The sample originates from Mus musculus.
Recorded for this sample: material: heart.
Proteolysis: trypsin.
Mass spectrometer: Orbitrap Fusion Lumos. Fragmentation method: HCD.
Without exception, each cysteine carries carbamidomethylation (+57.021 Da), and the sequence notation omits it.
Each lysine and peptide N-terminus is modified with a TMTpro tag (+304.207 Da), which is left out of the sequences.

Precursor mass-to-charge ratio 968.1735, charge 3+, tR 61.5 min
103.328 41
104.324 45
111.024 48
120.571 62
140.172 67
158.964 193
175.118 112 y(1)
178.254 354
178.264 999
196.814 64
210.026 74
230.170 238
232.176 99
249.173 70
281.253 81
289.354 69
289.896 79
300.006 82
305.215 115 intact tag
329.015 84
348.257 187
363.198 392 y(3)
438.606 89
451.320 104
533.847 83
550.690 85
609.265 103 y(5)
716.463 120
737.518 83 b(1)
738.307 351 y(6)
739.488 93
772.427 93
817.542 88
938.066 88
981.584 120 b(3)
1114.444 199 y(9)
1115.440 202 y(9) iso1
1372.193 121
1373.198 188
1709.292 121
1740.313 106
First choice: KEDIFKDNFDEMDTSR
Chance of being right: 90%
Formula: C108[13C]21H203N25[15N]6O41S | Precursor mass error: -0.5 ppm | Share of listed intensity explained: 28% | Bonds covered: 7 of 15 | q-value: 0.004 | Source protein: Tubulin gamma-1 chain (Tubg1, P83887) | Position in protein: 410-425